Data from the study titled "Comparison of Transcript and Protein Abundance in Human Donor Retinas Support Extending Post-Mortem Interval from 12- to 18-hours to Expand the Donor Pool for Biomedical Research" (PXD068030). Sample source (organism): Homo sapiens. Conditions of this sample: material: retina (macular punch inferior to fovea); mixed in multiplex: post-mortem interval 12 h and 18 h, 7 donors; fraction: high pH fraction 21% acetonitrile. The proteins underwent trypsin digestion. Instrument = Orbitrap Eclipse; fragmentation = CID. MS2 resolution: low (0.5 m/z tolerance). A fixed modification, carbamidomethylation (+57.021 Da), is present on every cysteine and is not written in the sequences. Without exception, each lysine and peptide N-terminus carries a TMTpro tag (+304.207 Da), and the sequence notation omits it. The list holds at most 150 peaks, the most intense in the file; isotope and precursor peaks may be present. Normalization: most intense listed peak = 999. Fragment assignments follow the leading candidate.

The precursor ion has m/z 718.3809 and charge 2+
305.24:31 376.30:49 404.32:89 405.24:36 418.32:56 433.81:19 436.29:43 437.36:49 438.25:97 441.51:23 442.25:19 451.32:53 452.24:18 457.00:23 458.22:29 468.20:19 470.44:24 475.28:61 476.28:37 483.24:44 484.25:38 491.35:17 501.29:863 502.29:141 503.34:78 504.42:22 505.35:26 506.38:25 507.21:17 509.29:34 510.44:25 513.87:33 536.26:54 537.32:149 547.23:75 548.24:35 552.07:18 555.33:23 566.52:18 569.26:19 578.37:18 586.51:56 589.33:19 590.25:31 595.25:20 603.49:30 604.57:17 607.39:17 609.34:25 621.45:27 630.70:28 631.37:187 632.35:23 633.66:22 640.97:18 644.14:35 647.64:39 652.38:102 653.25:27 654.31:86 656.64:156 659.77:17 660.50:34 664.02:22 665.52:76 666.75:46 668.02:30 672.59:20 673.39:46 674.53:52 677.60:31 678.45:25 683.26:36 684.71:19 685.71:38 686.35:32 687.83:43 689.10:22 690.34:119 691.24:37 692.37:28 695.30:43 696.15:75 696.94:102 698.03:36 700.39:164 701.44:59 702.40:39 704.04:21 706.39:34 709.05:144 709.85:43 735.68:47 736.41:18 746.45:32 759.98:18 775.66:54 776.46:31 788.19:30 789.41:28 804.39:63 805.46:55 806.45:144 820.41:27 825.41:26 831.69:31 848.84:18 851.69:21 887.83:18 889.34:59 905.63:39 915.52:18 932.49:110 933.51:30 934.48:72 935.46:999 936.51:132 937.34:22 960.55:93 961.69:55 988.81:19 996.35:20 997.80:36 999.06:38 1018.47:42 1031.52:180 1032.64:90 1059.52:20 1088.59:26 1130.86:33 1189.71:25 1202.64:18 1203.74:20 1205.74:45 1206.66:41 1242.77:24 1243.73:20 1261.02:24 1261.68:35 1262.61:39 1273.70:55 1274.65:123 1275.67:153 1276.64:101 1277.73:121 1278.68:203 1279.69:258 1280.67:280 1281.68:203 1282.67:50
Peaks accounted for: 404.32 is y3; 418.32 is b1; 483.24 is y4-18; 501.29 is y4; 502.29 is y4 13C; 660.50 is b3; 820.41 is b4; 889.34 is y7; 935.46 is b5; 936.51 is b5 13C; 1018.47 is y8; 1261.68 is b8
First choice: LELCDPTQR (prob. 99%)
Mods: only the fixed ones; Precursor error: +0.8 ppm; Share of listed intensity explained: 26%; Backbone bonds with an ion: 7 of 8; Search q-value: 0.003; Protein match: Solute carrier family 22 member 17 (SLC22A17, Q8WUG5); Residues: 288-296; Species: Homo sapiens